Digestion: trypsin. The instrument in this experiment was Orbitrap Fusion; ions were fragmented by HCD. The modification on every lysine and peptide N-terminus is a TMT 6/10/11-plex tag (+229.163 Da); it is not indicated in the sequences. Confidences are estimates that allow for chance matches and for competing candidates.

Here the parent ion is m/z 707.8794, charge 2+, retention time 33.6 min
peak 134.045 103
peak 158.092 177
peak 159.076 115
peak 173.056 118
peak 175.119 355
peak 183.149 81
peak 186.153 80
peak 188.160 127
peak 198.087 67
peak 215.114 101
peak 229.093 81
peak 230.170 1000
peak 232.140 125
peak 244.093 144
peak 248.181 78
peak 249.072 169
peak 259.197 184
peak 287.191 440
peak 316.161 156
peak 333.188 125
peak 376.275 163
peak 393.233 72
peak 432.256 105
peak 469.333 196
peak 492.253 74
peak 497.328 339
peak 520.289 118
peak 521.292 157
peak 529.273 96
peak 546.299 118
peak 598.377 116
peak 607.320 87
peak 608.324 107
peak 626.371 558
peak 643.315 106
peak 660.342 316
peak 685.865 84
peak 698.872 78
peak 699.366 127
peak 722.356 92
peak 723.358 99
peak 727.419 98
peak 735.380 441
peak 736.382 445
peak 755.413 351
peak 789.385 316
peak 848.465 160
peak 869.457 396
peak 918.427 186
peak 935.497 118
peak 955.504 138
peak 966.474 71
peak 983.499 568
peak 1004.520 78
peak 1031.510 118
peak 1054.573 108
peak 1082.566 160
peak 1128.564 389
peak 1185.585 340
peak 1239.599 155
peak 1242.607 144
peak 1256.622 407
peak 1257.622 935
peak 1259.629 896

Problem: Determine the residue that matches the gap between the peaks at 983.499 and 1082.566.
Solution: A gap of 99.067 fits valine (V), residue mass 99.068.

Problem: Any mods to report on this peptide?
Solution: No, none.

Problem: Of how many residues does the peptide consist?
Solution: 11 amino acid residues.

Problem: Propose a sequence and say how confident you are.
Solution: GPLEENNVTGR (prob. 0.99)

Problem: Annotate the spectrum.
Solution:
175.12,y_1
232.14,y_2
333.19,y_3
432.26,y_4
546.30,y_5
660.34,y_6
789.39,y_7
918.43,y_8
1031.51,y_9
1128.56,y_10
287.19,b_1
497.33,b_3
626.37,b_4
755.41,b_5
869.46,b_6
983.50,b_7
1082.57,b_8
158.09,y_1-NH3
215.11,y_2-NH3
316.16,y_3-NH3
529.27,y_5-NH3
643.32,y_6-NH3
966.47,b_7-NH3
259.20,a_1
469.33,a_3
598.38,a_4
727.42,a_5
955.50,a_7
1054.57,a_8
698.87,prec-H2O++
699.37,prec-NH3++
159.08,internal-TG
229.09,internal-NN
244.09,internal-EN
230.17,whole tag